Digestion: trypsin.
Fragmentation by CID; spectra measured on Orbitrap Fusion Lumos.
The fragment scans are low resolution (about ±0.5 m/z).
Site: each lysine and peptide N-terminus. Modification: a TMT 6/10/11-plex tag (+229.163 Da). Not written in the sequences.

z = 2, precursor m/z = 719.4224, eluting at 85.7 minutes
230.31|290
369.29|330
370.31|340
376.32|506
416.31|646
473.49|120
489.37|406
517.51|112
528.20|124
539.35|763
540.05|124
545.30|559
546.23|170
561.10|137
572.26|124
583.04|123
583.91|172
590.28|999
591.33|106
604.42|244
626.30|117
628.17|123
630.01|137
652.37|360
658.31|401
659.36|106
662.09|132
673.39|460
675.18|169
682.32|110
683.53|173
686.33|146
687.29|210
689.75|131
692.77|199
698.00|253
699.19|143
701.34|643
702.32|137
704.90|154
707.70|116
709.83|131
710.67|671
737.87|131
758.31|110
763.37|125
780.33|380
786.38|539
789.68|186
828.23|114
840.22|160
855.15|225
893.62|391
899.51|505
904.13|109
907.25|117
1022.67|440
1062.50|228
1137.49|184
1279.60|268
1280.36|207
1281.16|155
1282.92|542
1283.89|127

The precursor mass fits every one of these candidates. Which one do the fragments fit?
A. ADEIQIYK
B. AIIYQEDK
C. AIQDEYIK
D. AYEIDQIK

Choice A (ADEIQIYK).

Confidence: confident, 99%
Fragment matches:
376.32,y1
539.35,y2
652.37,y3
780.33,y4
893.62,y5
1022.67,y6
1137.49,y7
416.31,b2
545.30,b3
658.31,b4
786.38,b5
899.51,b6
1062.50,b7
763.37,y4-NH3
710.67,precursor-H2O^2
546.23,b3 13C
659.36,b4 13C